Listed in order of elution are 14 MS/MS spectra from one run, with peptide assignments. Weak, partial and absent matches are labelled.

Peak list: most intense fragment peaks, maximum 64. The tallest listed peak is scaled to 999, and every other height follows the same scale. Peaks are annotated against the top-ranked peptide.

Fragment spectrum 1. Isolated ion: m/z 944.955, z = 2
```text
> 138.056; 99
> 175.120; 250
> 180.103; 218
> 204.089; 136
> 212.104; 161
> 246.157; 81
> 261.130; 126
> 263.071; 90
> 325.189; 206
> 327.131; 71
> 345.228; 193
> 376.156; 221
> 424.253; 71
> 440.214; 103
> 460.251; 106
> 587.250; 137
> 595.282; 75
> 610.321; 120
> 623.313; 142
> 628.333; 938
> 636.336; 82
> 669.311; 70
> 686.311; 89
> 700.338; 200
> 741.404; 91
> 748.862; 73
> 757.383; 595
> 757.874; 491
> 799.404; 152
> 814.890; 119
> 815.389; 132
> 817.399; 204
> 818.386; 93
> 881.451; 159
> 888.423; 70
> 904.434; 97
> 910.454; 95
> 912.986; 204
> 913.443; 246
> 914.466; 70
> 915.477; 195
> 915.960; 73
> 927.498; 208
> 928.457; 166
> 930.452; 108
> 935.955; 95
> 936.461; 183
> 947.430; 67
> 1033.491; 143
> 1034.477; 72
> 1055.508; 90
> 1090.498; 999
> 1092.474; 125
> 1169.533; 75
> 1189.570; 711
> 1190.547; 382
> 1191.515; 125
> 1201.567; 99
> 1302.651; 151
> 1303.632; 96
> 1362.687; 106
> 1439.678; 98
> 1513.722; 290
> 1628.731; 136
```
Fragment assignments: [(175.120, "y1"), (212.104, "PN internal"), (246.157, "y2"), (261.130, "b2"), (263.071, "M[+15.9949]D internal"), (325.189, "PNI internal"), (327.131, "DPN internal"), (345.228, "y3"), (376.156, "b3"), (440.214, "DPNI internal"), (460.251, "y4"), (587.250, "b5"), (595.282, "y10++"), (623.313, "y5"), (636.336, "b6-CH4SO"), (700.338, "b6"), (748.862, "y13-NH3++"), (757.383, "y13++"), (799.404, "b7"), (814.890, "y14++"), (815.389, "y14++ M+1"), (817.399, "y6"), (935.955, "p-H2O++"), (936.461, "p-H2O++ M+1"), (1090.498, "y9"), (1189.570, "y10"), (1302.651, "y11"), (1513.722, "y13")]
ID: IM[+15.9949]DPNIVGSEH[+57.0215]YDVAR
ID confidence: 75%
Close rivals: other (prob. 25%)
Measured neutral mass: 1887.895 Da

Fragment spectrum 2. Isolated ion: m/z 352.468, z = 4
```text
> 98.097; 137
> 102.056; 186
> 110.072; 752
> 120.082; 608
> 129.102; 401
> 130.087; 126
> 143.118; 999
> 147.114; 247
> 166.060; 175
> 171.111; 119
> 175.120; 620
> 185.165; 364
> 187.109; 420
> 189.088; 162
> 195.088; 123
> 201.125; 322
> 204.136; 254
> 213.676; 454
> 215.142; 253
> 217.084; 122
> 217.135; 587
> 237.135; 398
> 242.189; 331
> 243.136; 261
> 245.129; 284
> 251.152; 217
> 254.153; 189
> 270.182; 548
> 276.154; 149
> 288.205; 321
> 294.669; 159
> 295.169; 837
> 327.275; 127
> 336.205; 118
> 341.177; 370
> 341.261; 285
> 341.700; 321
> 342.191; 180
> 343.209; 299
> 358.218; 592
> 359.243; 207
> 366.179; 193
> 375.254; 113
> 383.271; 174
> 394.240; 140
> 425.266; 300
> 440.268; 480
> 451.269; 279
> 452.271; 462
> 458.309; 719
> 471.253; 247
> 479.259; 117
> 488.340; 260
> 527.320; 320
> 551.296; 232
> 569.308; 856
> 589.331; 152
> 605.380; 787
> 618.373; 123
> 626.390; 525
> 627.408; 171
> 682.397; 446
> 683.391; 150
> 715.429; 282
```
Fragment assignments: [(102.056, "E immonium"), (110.072, "H immonium"), (129.102, "y1-H2O"), (130.087, "y1-NH3"), (147.114, "y1"), (187.109, "y2-NH3"), (204.136, "y2"), (242.189, "b2"), (270.182, "VLG internal"), (276.154, "y5-H2O++"), (341.261, "b3"), (341.700, "y6++"), (366.179, "EVH internal"), (440.268, "y4"), (551.296, "y5-H2O"), (569.308, "y5"), (626.390, "b6"), (682.397, "y6")]
ID: VK[+14.0157]VLGDVIEVHGK
ID confidence: 85%
Close rivals: other (prob. 15%)
Formula: C64H111N17O18
Protein match: Alpha-crystallin B chain (CRYAB, P02511)
Measured neutral mass: 1405.843 Da

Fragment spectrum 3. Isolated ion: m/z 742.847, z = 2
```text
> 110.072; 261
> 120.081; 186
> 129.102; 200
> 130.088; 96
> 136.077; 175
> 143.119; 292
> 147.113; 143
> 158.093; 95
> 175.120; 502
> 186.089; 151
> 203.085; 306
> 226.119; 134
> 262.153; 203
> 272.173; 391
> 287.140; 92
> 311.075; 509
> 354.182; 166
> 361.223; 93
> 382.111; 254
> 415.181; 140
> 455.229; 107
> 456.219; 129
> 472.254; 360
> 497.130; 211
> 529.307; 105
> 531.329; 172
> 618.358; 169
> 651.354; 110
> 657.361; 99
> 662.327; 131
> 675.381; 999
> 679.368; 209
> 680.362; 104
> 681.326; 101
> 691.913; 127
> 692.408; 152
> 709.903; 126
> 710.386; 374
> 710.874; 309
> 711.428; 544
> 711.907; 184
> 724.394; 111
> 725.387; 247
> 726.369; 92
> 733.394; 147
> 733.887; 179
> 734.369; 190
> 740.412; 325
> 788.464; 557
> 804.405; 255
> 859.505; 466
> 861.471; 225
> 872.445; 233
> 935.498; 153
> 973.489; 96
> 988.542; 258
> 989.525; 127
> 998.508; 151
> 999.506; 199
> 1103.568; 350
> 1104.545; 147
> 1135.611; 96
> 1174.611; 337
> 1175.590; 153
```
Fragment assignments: [(158.093, "y1-NH3"), (175.120, "y1"), (262.153, "y2"), (311.075, "b2"), (361.223, "y3"), (382.111, "b3"), (531.329, "y5"), (618.358, "y6"), (657.361, "y7-H2O"), (675.381, "y7"), (788.464, "y8"), (859.505, "y9"), (988.542, "y10"), (1103.568, "y11"), (1174.611, "y12")]
ID: M[+15.9949]M[+31.9898]ADEALGSGLVSR
ID confidence: 90%
Close rivals: -
Formula: C58H101N17O24S2
Protein match: Delta(3,5)-Delta(2,4)-dienoyl-CoA isomerase, mitochondrial (ECH1, Q13011)
Measured neutral mass: 1483.679 Da

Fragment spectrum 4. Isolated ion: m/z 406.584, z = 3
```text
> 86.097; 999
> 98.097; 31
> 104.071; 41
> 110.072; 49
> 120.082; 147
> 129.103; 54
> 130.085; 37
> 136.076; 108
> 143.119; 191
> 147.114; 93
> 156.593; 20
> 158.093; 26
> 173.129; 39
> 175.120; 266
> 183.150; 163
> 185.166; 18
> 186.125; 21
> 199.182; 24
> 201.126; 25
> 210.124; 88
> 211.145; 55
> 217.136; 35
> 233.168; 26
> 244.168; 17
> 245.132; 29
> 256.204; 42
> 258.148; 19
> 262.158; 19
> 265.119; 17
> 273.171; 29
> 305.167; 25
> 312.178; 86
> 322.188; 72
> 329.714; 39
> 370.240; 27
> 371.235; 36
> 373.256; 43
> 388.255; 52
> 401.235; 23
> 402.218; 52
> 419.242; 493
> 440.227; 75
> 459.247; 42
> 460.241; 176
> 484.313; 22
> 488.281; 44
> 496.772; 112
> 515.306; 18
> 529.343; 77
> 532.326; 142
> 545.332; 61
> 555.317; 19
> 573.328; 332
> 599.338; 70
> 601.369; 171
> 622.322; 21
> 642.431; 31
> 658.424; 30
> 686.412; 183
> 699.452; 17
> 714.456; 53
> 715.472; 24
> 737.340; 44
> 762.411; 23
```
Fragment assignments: [(86.097, "L/I immonium"), (120.082, "F immonium"), (158.093, "y1-NH3"), (175.120, "y1"), (183.150, "LP-CO internal"), (210.124, "y3++"), (211.145, "LP internal"), (217.136, "PF-CO internal"), (244.168, "TK[+14.0157] internal"), (245.132, "PF internal"), (258.148, "K[+14.0157]D internal"), (305.167, "y2-NH3"), (322.188, "y2"), (371.235, "y6-NH3++"), (402.218, "y3-NH3"), (419.242, "y3"), (460.241, "b4"), (484.313, "K[+14.0157]DII internal"), (515.306, "y4-NH3"), (532.326, "y4"), (545.332, "a5"), (555.317, "b5-H2O"), (573.328, "b5"), (686.412, "b6")]
ID: TTK[+14.0157]DIILPFR
ID confidence: 65%
Close rivals: TTKD[+14.0157]IILPFR (prob. 20%); other (prob. 15%)
These differ only in where the modification sits.
Protein match: AP-2 complex subunit mu (AP2M1, Q96CW1)
Measured neutral mass: 1216.730 Da

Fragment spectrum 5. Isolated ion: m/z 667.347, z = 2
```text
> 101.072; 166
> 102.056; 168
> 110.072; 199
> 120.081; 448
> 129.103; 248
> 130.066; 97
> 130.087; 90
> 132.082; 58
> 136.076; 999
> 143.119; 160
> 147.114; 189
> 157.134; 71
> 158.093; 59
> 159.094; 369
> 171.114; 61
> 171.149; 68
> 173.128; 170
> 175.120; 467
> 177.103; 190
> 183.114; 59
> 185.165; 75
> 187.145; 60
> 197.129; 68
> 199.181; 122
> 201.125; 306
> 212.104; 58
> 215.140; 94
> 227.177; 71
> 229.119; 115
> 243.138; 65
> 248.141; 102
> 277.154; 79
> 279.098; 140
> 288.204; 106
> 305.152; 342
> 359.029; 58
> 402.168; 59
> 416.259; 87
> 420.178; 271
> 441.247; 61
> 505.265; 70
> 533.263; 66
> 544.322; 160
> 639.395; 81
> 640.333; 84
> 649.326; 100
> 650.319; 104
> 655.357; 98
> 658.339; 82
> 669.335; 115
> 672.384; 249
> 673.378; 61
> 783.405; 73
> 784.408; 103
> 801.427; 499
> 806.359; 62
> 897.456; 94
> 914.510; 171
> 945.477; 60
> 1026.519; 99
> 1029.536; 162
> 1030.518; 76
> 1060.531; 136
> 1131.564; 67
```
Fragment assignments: [(101.072, "Q immonium"), (102.056, "E immonium"), (136.076, "Y immonium"), (158.093, "y1-NH3"), (175.120, "y1"), (201.125, "DI-CO internal"), (229.119, "DI internal"), (277.154, "a2"), (279.098, "YD internal"), (288.204, "y2"), (305.152, "b2"), (402.168, "b3-H2O"), (416.259, "y3"), (420.178, "b3"), (505.265, "a4"), (533.263, "b4"), (544.322, "y4"), (655.357, "y5-NH3"), (658.339, "p-H2O++"), (672.384, "y5"), (801.427, "y6"), (914.510, "y7"), (1029.536, "y8")]
ID: [+27.9949]-LYDIEQQQIR
ID confidence: 85%
Close rivals: other (prob. 15%)
Formula: C58H92N16O20
Protein match: Lambda-crystallin homolog (CRYL1, Q9Y2S2)
Measured neutral mass: 1332.679 Da

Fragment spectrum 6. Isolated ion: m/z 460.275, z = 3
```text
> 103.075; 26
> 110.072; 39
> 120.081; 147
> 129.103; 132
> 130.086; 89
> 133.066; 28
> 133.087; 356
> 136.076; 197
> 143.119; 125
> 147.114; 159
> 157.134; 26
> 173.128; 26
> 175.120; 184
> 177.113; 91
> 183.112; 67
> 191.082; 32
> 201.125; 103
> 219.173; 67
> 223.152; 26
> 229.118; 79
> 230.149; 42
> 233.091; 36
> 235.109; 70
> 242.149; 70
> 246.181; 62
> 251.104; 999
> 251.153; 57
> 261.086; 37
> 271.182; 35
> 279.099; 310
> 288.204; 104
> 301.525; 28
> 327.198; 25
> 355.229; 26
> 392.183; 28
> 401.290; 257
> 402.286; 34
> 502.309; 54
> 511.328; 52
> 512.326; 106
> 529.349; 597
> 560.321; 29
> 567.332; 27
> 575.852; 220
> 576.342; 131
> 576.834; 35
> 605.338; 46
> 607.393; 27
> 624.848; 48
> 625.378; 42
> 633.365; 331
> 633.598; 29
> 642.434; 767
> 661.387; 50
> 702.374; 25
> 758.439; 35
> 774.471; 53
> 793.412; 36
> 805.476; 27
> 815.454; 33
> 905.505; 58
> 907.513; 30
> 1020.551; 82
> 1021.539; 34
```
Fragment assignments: [(120.081, "F immonium"), (129.103, "y1-H2O"), (130.086, "y1-NH3"), (147.114, "y1"), (201.125, "a2"), (229.118, "b2"), (246.181, "y2"), (502.309, "y9++"), (567.332, "y10-NH3++"), (575.852, "y10++"), (605.338, "b5"), (624.848, "y11-NH3++"), (633.365, "y11++"), (661.387, "y6"), (774.471, "y7")]
ID: IDFSK[+14.0157]LTSLNVK
ID confidence: 90%
Close rivals: -
Formula: C63H107N15O19
Measured neutral mass: 1377.803 Da

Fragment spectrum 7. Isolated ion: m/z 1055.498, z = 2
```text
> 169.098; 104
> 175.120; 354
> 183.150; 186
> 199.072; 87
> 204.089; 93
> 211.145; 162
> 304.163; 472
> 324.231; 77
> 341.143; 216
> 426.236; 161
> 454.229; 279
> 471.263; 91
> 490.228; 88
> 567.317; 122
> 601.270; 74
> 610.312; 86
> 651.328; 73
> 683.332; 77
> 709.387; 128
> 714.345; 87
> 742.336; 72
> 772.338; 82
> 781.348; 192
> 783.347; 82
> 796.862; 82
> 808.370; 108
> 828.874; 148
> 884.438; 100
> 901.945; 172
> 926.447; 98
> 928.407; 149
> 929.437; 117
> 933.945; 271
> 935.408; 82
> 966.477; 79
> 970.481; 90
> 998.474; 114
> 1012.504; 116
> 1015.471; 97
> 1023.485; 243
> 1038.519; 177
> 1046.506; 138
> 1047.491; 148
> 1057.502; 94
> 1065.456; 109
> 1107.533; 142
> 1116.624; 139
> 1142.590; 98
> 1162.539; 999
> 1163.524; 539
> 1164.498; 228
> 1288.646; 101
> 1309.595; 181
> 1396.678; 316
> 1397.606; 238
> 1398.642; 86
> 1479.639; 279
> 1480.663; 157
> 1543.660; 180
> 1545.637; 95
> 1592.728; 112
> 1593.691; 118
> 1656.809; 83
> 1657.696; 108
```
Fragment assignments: [(175.120, "y1"), (304.163, "y2"), (324.231, "PII internal"), (341.143, "b4"), (426.236, "a5"), (454.229, "b5"), (471.263, "PIIM[+15.9949] internal"), (490.228, "y4"), (567.317, "b6"), (714.345, "b7"), (772.338, "y12++"), (781.348, "y6"), (828.874, "y13++"), (901.945, "y15-CH4SO++"), (928.407, "y7"), (933.945, "y15++"), (1023.485, "p-CH4SO++"), (1065.456, "y8"), (1162.539, "y9"), (1309.595, "y10"), (1543.660, "y12")]
ID: N[+0.9840]GAPIIM[+15.9949]SFPHFYQADER
ID confidence: 95%
Close rivals: -
Formula: C95H136N24O29S
Protein match: Lysosome membrane protein 2 (SCARB2, Q14108)
Measured neutral mass: 2108.981 Da

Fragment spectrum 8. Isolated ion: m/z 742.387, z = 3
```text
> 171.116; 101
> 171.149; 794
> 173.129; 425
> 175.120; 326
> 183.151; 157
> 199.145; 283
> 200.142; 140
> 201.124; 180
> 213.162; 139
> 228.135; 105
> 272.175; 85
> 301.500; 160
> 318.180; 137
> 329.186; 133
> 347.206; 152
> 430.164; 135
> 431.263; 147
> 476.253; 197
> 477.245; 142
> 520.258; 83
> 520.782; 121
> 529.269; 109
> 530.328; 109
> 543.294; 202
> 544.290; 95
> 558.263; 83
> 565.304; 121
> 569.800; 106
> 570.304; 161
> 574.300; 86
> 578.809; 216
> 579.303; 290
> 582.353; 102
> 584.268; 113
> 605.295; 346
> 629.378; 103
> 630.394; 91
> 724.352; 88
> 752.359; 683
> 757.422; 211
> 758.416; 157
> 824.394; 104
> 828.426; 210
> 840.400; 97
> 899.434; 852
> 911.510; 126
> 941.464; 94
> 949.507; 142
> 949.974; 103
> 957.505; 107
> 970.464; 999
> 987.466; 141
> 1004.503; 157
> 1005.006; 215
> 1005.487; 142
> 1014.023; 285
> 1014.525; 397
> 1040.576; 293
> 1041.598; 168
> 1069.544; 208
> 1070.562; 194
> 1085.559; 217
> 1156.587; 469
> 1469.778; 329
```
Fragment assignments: [(173.129, "a2"), (175.120, "y1"), (200.142, "VQ-CO internal"), (201.124, "b2"), (228.135, "VQ internal"), (329.186, "b3"), (347.206, "y3"), (476.253, "y4"), (543.294, "b10++"), (569.800, "b11-H2O++"), (570.304, "b11-NH3++"), (578.809, "b11++"), (582.353, "b5"), (605.295, "y5"), (752.359, "y6"), (899.434, "y7"), (957.505, "b8"), (970.464, "y8"), (1004.503, "y18-NH3++"), (1005.006, "y18-NH3++ M+1"), (1014.525, "b9"), (1069.544, "y9"), (1085.559, "b10"), (1156.587, "b11")]
ID: TVQPK[+28.0313]PDYGAAVAFFEETAR
ID confidence: 80%
Close rivals: other (prob. 20%)
Measured neutral mass: 2224.139 Da

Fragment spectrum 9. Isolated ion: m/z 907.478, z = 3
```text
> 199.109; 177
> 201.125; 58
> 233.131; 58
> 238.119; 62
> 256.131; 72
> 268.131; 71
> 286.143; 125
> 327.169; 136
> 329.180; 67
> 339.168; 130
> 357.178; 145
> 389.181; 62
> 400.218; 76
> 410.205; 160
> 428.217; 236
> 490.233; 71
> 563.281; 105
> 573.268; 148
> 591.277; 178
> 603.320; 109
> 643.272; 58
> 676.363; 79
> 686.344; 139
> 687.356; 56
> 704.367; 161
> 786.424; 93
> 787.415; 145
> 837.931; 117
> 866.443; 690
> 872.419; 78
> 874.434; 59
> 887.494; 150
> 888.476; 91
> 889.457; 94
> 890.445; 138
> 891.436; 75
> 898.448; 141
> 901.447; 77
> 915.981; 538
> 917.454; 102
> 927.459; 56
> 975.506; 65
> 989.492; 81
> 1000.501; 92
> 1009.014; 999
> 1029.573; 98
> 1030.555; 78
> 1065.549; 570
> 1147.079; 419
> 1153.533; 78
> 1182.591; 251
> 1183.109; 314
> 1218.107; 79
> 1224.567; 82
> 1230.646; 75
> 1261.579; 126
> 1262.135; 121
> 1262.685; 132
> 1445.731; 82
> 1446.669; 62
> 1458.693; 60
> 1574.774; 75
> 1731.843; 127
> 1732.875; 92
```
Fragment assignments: [(199.109, "b2"), (238.119, "PSA-H2O internal"), (256.131, "PSA internal"), (268.131, "b3-H2O"), (286.143, "b3"), (327.169, "PSAA internal"), (329.180, "a4"), (339.168, "b4-H2O"), (357.178, "b4"), (400.218, "a5"), (410.205, "b5-H2O"), (428.217, "b5"), (490.233, "PSAAY internal"), (563.281, "a6"), (573.268, "b6-H2O"), (591.277, "b6"), (676.363, "a7"), (686.344, "b7-H2O"), (704.367, "b7"), (787.415, "y15++"), (837.931, "y16++"), (866.443, "y17++"), (872.419, "b8-H2O"), (887.494, "y8"), (890.445, "b8"), (901.447, "p-H2O+++"), (915.981, "y18++"), (917.454, "b18++"), (989.492, "b9"), (1000.501, "y19-NH3++"), (1009.014, "y19++"), (1065.549, "y20++"), (1147.079, "y21++"), (1182.591, "y22++"), (1445.731, "y13")]
ID: TPSAAYLWVGTGASEAEK[+14.0157]TGAQELLR
ID confidence: 25%
Close rivals: TPSAAYLWVGTGASEAE[+14.0157]KTGAQELLR (prob. 10%); TPSAAYLWVGTGASE[+14.0157]AEKTGAQELLR (prob. 5%); other (prob. 60%)
These differ only in where the modification sits.
Measured neutral mass: 2719.412 Da

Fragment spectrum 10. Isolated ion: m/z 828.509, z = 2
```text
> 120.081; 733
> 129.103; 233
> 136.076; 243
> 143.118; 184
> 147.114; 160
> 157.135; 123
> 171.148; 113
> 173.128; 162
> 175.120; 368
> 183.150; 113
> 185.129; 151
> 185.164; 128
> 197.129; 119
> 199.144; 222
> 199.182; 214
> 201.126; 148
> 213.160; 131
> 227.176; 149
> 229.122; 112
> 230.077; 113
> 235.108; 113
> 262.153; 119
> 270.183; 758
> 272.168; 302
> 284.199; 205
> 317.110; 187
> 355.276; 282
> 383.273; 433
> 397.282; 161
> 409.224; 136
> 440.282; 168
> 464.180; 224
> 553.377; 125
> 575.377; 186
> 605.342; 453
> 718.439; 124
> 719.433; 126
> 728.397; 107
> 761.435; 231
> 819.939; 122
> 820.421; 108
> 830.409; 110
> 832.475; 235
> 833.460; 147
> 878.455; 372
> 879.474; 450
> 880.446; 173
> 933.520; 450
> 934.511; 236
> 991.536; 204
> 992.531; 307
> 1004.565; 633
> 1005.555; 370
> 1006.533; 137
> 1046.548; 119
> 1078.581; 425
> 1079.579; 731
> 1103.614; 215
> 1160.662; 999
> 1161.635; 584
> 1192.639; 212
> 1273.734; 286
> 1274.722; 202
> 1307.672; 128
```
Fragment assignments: none made
ID: none found
Measured neutral mass: 1655.003 Da

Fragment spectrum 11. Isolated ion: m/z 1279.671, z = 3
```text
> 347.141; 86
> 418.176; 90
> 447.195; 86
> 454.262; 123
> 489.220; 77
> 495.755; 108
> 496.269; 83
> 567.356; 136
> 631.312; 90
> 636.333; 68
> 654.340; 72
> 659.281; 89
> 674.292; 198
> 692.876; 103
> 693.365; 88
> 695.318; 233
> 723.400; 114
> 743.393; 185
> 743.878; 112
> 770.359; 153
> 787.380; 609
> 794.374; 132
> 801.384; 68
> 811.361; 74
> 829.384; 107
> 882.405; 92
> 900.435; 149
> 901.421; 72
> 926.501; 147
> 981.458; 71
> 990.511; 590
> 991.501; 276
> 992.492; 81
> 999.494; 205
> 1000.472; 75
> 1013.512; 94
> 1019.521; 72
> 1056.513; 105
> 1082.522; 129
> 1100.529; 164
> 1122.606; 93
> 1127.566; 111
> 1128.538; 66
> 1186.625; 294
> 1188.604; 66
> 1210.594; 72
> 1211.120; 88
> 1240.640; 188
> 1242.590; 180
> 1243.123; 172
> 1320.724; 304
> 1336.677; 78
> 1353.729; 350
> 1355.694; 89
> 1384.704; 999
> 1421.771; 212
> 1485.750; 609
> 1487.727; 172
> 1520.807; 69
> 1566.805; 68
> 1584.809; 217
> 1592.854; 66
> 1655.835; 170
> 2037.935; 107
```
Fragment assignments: [(495.755, "y9++"), (631.312, "y6-CH4SO"), (692.876, "y13++"), (695.318, "y6"), (743.393, "y14++"), (794.374, "y7"), (882.405, "b9-H2O"), (900.435, "b9"), (926.501, "y9-CH4SO"), (990.511, "y9"), (1019.521, "y20++"), (1186.625, "y11"), (1320.724, "y13-CH4SO"), (1384.704, "y13"), (1421.771, "y14-CH4SO"), (1485.750, "y14"), (1566.805, "y15-H2O")]
ID: AM[+31.9898]QAAGQIPATALLPTMTPDGLAVTPTPVPVVGSQM[+15.9949]TR
ID confidence: 25%
Close rivals: AMQAAGQIPATALLPTM[+31.9898]TPDGLAVTPTPVPVVGSQM[+15.9949]TR (prob. 10%); other (prob. 65%)
These differ only in where the modification sits.
Measured neutral mass: 3835.991 Da

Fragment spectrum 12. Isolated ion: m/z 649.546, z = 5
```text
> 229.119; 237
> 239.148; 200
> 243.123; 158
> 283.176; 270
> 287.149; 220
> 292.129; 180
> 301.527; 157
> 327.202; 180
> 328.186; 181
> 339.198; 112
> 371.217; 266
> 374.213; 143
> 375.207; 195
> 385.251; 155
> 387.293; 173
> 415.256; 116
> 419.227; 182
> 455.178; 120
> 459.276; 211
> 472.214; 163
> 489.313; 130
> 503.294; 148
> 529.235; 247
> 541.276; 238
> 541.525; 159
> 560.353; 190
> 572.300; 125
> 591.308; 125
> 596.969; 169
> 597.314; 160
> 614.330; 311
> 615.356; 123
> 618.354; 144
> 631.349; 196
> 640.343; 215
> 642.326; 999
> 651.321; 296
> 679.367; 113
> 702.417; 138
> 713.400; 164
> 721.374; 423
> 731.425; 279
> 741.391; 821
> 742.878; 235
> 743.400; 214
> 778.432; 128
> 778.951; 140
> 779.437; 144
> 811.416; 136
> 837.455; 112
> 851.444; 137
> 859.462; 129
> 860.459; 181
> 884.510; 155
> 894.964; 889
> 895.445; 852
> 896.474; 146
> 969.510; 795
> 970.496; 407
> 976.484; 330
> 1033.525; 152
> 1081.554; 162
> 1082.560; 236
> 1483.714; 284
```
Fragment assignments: [(328.186, "VLD internal"), (419.227, "b8-NH3++"), (472.214, "b4"), (529.235, "b5"), (572.300, "y9++"), (596.969, "y15+++"), (614.330, "a6"), (642.326, "b6"), (651.321, "y16+++"), (713.400, "a7"), (721.374, "y18+++"), (741.391, "b7"), (837.455, "b8-NH3"), (859.462, "y7"), (894.964, "y15++"), (969.510, "b9"), (976.484, "y16++"), (1081.554, "y18++"), (1483.714, "y12")]
ID: RAEDGIVLDLPLYPAHPQDFHE[+14.0157]VEDLIK
ID confidence: 10%
Close rivals: RAEDGIVLDLPLYPAHPQDFHEVE[+14.0157]DLIK (prob. 10%); RAEDGIVLDLPLYPAHPQDFHEVEDLIK[+14.0157] (prob. 5%); RAEDGIVLDLPLYPAHPQDFHEVED[+14.0157]LIK (prob. 5%); other (prob. 70%)
These differ only in where the modification sits.
Measured neutral mass: 3242.694 Da

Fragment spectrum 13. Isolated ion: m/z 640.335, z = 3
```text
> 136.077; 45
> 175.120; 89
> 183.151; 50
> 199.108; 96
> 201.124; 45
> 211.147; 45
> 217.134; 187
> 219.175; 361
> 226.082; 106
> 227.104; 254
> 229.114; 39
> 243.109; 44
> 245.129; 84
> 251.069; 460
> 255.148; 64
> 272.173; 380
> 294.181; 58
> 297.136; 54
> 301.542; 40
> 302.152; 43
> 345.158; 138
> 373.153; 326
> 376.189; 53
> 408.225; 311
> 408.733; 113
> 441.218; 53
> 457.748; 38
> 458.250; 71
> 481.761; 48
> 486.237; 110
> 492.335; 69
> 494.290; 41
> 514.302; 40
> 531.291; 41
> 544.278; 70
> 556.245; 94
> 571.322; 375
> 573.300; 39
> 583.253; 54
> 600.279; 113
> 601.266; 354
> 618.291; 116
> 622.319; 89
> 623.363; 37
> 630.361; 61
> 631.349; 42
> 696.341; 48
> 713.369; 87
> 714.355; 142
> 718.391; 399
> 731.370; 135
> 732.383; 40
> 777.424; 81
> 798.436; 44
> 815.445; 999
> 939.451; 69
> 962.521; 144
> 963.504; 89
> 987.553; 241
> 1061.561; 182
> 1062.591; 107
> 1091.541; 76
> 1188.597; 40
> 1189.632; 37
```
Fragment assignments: [(175.120, "y1"), (183.151, "LP-CO internal"), (199.108, "PE-CO internal"), (211.147, "LP internal"), (217.134, "FP-CO internal"), (226.082, "b2-NH3"), (227.104, "PE internal"), (243.109, "b2"), (245.129, "FP internal"), (255.148, "y2-NH3"), (272.173, "y2"), (302.152, "PFG internal"), (373.153, "b3-NH3"), (376.189, "FID internal"), (408.225, "y7++"), (481.761, "y8++"), (486.237, "b4-NH3"), (514.302, "y4"), (544.278, "PFGLE internal"), (571.322, "y5"), (600.279, "b5-H2O"), (601.266, "b5-NH3"), (618.291, "b5"), (713.369, "b6-H2O"), (714.355, "b6-NH3"), (718.391, "y6"), (731.370, "b6"), (815.445, "y7"), (939.451, "b8-H2O"), (962.521, "y8"), (1188.597, "y10")]
ID: [+57.0215]-QGFIDLPEFPFGLEPR
ID confidence: 25%
Close rivals: other (prob. 75%)
Measured neutral mass: 1917.983 Da

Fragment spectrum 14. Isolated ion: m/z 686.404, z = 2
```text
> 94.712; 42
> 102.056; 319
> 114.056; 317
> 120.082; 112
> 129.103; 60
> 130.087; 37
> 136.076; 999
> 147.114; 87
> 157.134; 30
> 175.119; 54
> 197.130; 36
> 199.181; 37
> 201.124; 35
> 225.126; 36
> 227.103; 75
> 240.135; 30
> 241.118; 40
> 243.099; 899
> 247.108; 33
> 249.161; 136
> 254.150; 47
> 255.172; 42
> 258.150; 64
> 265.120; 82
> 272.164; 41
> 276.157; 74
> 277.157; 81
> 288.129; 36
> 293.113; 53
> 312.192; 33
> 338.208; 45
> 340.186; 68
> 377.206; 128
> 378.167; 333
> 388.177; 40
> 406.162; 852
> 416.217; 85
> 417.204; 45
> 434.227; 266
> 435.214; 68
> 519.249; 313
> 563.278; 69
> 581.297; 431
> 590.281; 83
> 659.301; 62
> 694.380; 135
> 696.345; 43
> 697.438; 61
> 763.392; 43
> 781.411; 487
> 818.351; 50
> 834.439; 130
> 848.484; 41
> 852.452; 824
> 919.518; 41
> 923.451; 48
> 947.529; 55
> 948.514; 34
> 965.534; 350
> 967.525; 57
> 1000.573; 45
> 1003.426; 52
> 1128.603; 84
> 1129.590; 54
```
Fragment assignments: [(102.056, "a1"), (120.082, "F immonium"), (129.103, "y1-H2O"), (130.087, "y1-NH3"), (147.114, "y1"), (227.103, "b2"), (312.192, "a3"), (340.186, "b3"), (848.484, "y8"), (919.518, "y9")]
ID: [+27.9949]-TPIIAGGLFVIDK
ID confidence: 30%
Close rivals: other (prob. 70%)
Measured neutral mass: 1370.793 Da

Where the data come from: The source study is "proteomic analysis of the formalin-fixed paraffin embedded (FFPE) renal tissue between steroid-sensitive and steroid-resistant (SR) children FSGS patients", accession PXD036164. Origin (species): Homo sapiens. Sample details: material: kidney biopsy, formalin-fixed paraffin-embedded; clinical group: focal segmental glomerulosclerosis (children). The digesting enzyme was trypsin. Fragmentation: HCD; instrument: Q Exactive HF.